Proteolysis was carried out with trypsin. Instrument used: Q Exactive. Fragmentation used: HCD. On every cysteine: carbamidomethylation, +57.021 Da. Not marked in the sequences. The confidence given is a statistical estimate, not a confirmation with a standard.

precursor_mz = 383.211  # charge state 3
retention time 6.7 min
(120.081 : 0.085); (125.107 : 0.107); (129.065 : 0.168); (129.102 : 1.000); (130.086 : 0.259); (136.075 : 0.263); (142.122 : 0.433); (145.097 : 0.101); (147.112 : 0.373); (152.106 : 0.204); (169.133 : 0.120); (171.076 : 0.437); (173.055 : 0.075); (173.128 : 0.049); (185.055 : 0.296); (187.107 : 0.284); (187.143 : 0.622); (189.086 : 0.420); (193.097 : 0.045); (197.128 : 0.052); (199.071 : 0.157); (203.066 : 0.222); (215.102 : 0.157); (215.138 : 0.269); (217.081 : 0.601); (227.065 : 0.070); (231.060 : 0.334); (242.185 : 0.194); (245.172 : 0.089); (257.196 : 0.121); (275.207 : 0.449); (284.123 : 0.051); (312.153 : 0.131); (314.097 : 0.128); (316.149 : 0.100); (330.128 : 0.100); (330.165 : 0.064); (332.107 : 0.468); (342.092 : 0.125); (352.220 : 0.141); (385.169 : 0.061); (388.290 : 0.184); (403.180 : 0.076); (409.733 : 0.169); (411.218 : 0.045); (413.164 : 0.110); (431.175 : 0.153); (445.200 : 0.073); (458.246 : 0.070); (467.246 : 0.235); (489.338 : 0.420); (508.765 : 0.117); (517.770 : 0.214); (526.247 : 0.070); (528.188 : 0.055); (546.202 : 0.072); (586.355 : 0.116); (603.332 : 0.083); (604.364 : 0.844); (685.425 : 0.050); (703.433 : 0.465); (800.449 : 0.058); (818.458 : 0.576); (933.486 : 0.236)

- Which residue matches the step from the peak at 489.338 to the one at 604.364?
  The residue mass of aspartate (D) is 115.027, which matches the gap of 115.026.

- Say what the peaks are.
  y_1-H2O (129.10); y_1-NH3 (130.09); y_1 (147.11); int DV-CO (187.11); a_2 (187.14); int TD-CO (189.09); b_2-H2O (197.13); int TD-H2O (199.07); int DD-CO (203.07); int DV (215.10); b_2 (215.14); int TD (217.08); int DD (231.06); int LK (242.19); y_4(2+) (245.17); y_2-H2O (257.20); y_2 (275.21); b_3-H2O (312.15); int TDD-H2O (314.10); int VDT (316.15); int DDV (330.13); b_3 (330.17); int TDD (332.11); y_6(2+) (352.22); y_3 (388.29); y_7(2+) (409.73); int TDDV (431.18); y_8(2+) (467.25); y_4 (489.34); y_9-H2O(2+) (508.77); y_9(2+) (517.77); b_5-H2O (526.25); y_5-H2O (586.36); y_5 (604.36); y_6-H2O (685.43); y_6 (703.43); y_7-H2O (800.45); y_7 (818.46); y_8 (933.49)

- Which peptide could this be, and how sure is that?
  {"LTDDVDTLKK": "99%"}

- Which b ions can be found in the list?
  b2 and b3.

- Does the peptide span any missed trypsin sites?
  1 found, after K9.